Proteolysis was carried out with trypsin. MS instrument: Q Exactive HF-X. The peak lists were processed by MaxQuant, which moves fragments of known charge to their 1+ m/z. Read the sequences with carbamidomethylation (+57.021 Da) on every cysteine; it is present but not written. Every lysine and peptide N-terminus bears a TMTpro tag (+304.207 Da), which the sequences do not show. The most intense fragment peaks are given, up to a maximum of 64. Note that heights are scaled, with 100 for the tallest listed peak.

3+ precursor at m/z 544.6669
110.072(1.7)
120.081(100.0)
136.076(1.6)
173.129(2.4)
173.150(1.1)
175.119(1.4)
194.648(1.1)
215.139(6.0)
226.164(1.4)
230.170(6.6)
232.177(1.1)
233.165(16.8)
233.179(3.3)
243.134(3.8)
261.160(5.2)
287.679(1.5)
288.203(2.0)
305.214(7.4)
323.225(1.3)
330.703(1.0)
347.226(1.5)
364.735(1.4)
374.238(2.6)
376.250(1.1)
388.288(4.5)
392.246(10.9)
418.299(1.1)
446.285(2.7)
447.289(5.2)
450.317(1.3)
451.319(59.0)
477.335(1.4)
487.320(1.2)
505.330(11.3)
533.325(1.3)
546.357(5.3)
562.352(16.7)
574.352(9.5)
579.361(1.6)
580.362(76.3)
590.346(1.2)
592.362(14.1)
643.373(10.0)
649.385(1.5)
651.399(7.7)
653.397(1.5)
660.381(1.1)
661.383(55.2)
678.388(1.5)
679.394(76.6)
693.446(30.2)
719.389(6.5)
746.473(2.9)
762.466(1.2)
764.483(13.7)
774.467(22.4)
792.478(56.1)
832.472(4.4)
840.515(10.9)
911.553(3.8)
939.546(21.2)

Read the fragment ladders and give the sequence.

The precursor m/z of 544.6669 at charge 3+ translates to a neutral mass of 1630.979 Da.

y series, read from the C-terminus, starting from water plus a proton (19.018):
y1 451.319: +432.301 = K(+304.21)
y2 580.362: +129.043 = E
y3 693.446: +113.084 = L/I
y4 840.515: +147.069 = F
Step from the final y ion to the whole peptide (MH+): 791.47 = an open gap

b series (read from the N-terminus; start 1.007, a proton):
b1 392.246: +391.239 = S with the terminal +304.21
b2 505.330: +113.084 = L/I
b3 592.362: +87.032 = S
b4 679.394: +87.032 = S
b5 792.478: +113.084 = L/I
b6 939.546: +147.068 = F
(MH+ - H2O) less the final b ion: 674.43 = an open gap

The peptide assignment is SLSSIFLEK, for which the calculated mass is 1630.979 Da. Note that the steps do not separate L from I.

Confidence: 0.99
Annotated peaks:
120.081,imm(F)
215.139,internal LE-CO
226.164,y1++
233.165,internal IF-CO
243.134,internal LE
261.160,internal IF
305.214,tag ion
347.226,y3++
392.246,b1
451.319,y1
477.335,a2
487.320,b2-H2O
505.330,b2
562.352,y2-H2O
574.352,b3-H2O
580.362,y2
592.362,b3
651.399,a4
661.383,b4-H2O
679.394,b4
693.446,y3
764.483,a5
774.467,b5-H2O
792.478,b5
840.515,y4
911.553,a6
939.546,b6